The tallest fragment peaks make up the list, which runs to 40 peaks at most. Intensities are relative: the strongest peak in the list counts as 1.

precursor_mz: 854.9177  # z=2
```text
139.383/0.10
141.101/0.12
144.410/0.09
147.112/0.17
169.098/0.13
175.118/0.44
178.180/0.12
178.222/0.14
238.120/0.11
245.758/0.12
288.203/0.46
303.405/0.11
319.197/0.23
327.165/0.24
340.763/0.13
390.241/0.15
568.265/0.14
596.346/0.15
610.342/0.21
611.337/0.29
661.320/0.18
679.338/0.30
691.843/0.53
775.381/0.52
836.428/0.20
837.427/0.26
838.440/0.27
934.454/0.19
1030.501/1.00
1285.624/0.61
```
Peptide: APTGPPGTPGTPGC[Carbamidomethyl]AATAK
Match probability: 0.90
Not ruled out: none
Modified residues: carbamidomethylation on C14; Theoretical neutral mass: 1707.8250 Da; Precursor error: -2.4 ppm; Share of listed intensity explained: 57%; Backbone bonds with an ion: 8 of 18; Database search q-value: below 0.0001; From protein: Sphingosine-1-phosphate transporter SPNS2 (SPNS2, Q8IVW8); Location: 67-85; Species: Homo sapiens; Residues the ladder does not order: A1-P2, T3-G4, P6-T8, P9-T11, P12-A15, T17-A18
Marked peaks: a2+ (141.10), y1+ (147.11), b2+ (169.10), y3+ (319.20), b4+ (327.17), y4+ (390.24), b8-H2O+ (661.32), b8+ (679.34), y15++ (691.84), y8+ (775.38), b11+ (934.45), y11+ (1030.50), y14+ (1285.62)

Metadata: organism=Homo sapiens. Recorded for this sample: material: retinal pigment epithelium, organelle-enriched fraction; clinical group: early AMD (Minnesota Grading System stage 2). Protease for the digest: trypsin. The instrument used was Orbitrap Fusion Lumos.